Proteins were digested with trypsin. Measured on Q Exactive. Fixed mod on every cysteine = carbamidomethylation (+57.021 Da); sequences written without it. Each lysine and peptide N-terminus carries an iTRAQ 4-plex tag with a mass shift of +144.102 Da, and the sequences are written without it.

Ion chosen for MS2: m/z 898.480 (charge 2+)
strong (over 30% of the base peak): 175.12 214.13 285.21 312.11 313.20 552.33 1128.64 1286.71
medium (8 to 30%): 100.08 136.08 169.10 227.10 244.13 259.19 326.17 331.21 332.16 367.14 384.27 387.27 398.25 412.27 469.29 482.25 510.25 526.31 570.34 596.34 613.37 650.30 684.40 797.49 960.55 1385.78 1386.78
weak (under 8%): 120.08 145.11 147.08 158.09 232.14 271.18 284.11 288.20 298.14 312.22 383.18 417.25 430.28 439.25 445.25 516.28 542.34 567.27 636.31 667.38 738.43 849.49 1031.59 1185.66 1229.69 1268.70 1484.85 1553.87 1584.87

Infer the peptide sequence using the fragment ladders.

For the precursor at m/z 898.480 in charge state 2+, the neutral mass is 1794.945 Da.

y ladder, starting at 19.018 for water plus a proton, read from the C-terminus:
y1 175.12: +156.10 = R
y2 288.20: +113.08 = L/I
y3 387.27: +99.07 = V
y5 613.37: +226.10 = a gap (could be E + P, in either order)
y6 684.40: +71.03 = A
y7 797.49: +113.09 = L/I
y8 960.55: +163.06 = Y
y9 1031.59: +71.04 = A
y10 1128.64: +97.05 = P
y11 1229.69: +101.05 = T
y12 1286.71: +57.02 = G
y13 1385.78: +99.07 = V
y14 1484.85: +99.07 = V
Beyond the last y ion, up to the whole peptide (MH+): 311.10 = S(+79.97) with the terminal +144.10

The b series is read from the N-terminus and starts from a proton (1.007):
b1 312.11: +311.10 = S(+79.97) with the terminal +144.10
b3 510.25: +198.14 = tentatively V + V
b4 567.27: +57.02 = G

These singly charged ions give only part of the sequence: S(ph)VVGTPAYLA(226.10 Da)VLR. Leu and Ile weigh the same, so both are written L.

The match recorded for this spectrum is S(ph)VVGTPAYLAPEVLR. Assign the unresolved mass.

226.10: PE, 226.095 by calculation
The peptide's calculated mass is 1794.940 Da.

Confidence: secure
Peak assignments: 136.08 = imm(Y), 145.11 = whole tag, 158.09 = y1-NH3, 169.10 = PA internal, 175.12 = y1, 227.10 = PE internal, 271.18 = y2-NH3, 284.11 = a1, 288.20 = y2, 298.14 = APE internal, 312.11 = b1, 313.20 = b2-H3PO4, 326.17 = PEV internal, 332.16 = PAY internal, 383.18 = a2, 387.27 = y3, 412.27 = b3-H3PO4, 439.25 = PEVL internal, 445.25 = PAYL internal, 469.29 = b4-H3PO4, 482.25 = a3, 510.25 = b3, 516.28 = PAYLA internal, 567.27 = b4, 570.34 = b5-H3PO4, 596.34 = y5-NH3, 613.37 = y5, 650.30 = b5-H2O, 684.40 = y6, 738.43 = b7-H3PO4, 797.49 = y7, 849.49 = precursor-H3PO4^2+, 960.55 = y8, 1031.59 = y9, 1128.64 = y10, 1229.69 = y11, 1268.70 = y12-H2O, 1286.71 = y12, 1385.78 = y13, 1386.78 = y13 13C, 1484.85 = y14